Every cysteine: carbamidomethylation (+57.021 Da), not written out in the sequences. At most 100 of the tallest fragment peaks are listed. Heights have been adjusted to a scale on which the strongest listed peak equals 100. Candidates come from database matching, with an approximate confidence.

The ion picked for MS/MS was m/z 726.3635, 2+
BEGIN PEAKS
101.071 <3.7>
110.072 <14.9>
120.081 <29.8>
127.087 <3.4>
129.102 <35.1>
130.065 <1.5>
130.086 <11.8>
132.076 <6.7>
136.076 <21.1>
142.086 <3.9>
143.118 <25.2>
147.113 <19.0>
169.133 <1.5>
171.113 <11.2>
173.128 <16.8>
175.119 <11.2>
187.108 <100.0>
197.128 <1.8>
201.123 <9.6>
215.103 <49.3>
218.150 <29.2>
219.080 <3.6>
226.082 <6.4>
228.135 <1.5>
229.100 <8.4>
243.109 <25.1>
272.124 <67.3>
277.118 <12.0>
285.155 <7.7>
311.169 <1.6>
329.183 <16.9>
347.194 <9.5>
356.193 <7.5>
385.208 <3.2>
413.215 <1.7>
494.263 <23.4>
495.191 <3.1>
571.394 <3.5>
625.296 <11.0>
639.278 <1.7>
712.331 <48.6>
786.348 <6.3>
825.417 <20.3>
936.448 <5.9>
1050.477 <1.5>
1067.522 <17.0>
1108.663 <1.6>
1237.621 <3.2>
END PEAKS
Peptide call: DVGLNQISMFEAK (99%)
Elemental formula: C63H102N16O21S; Precursor error: -0.1 ppm; Explained intensity: 85%; Backbone bonds with an ion: 10 of 12; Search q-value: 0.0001; Residues whose order the peaks leave open: D1-V2, N5-Q6
Explained peaks: y1 = 147.11; y2 = 218.15; y3 = 347.19; y4 = 494.26; y5 = 625.30; y6 = 712.33; y7 = 825.42; y7++ = 413.22; y9 = 1067.52; y11 = 1237.62; b2 = 215.10; b3 = 272.12; b4 = 385.21; y1-H2O = 129.10; y1-NH3 = 130.09; y2-NH3 = 201.12; y3-H2O = 329.18; y8-NH3 = 936.45; y9-NH3 = 1050.48; a2 = 187.11; GL-CO internal = 143.12; GL internal = 171.11; SM internal = 219.08; LN internal = 228.14; NQ internal = 243.11; FE internal = 277.12; GLN internal = 285.16; LNQ internal = 356.19; SMFE internal = 495.19; immonium Q = 101.07; immonium F = 120.08

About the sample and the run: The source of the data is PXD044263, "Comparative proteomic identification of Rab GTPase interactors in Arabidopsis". The sample material stems from Arabidopsis thaliana. Conditions of this sample: strain: Col-0; material: roots; treatment: naphthyl acetic acid; dose: 5 µM; time: 3 days after treatment (17 days growth); medium: 0.3x Murashige and Skoog, 1% sucrose, liquid; extract: anti-GFP co-immunoprecipitation of crosslinked microsomes. Enzymatic digestion was performed using trypsin. The instrument used was Q Exactive.